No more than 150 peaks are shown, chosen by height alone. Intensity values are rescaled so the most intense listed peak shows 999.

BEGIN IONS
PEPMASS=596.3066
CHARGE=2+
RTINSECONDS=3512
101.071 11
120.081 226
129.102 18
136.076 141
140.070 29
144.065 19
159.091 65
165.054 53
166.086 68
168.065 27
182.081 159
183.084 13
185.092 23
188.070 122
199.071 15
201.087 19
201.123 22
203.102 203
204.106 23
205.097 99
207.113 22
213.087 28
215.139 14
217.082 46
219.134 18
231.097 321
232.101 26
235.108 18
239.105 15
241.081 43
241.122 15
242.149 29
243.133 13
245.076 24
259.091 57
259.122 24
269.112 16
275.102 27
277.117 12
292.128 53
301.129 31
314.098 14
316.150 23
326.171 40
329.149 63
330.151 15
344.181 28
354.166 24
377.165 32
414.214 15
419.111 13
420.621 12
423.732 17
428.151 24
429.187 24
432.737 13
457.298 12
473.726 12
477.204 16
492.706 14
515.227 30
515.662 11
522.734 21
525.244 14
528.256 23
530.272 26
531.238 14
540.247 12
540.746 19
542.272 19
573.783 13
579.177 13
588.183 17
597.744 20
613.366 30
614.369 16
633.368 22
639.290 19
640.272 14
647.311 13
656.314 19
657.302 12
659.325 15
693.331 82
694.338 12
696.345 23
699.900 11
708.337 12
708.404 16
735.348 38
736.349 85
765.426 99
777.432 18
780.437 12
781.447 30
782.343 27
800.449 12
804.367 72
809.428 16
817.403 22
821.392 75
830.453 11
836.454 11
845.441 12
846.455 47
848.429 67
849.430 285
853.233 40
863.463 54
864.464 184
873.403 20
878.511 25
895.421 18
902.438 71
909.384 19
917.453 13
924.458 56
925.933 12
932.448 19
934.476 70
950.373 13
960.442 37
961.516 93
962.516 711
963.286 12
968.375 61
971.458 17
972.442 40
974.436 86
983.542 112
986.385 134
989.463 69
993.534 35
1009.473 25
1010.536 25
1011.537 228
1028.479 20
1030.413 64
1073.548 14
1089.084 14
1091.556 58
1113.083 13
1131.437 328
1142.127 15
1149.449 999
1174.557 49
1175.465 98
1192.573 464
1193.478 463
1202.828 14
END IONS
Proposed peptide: TEIIRYSFY
Confidence in the match: 99%
Other candidates: none close
Mass error: +1.2 ppm
Share of listed intensity explained: 18%
Cleavages seen: 6 of 8
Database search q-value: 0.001
Source protein: Very-long-chain (3R)-3-hydroxyacyl-CoA dehydratase 2 (HACD2, Q6Y1H2)
Location: 144-152
Neutral mass: 1190.599 Da
Peak assignments:
m/z 120.081: imm. F
m/z 136.076: imm. Y
m/z 182.081: y1
m/z 183.084: y1 13C
m/z 203.102: a2
m/z 204.106: a2 13C
m/z 213.087: b2-H2O
m/z 231.097: b2
m/z 232.101: b2 13C
m/z 326.171: b3-H2O
m/z 329.149: y2
m/z 330.151: y2 13C
m/z 344.181: b3
m/z 613.366: b5
m/z 614.369: b5 13C
m/z 735.348: y5
m/z 848.429: y6
m/z 863.463: b7
m/z 961.516: y7
m/z 1010.536: b8

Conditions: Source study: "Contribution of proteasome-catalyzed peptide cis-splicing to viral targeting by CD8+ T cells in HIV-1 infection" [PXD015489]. The sample under study is from Homo sapiens. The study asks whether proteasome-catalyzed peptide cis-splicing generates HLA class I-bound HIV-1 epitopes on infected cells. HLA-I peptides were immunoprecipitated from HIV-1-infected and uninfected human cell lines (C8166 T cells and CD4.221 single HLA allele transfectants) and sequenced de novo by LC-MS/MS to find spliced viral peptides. The sample: strain: C8166; material: T cell line cells; treatment: HIV-1 IIIB infection; extract: HLA class I-bound peptides (W6/32 immunoprecipitation). No protease step here; the peptides were measured undigested. Tandem mass spectra were obtained on Orbitrap Fusion Lumos.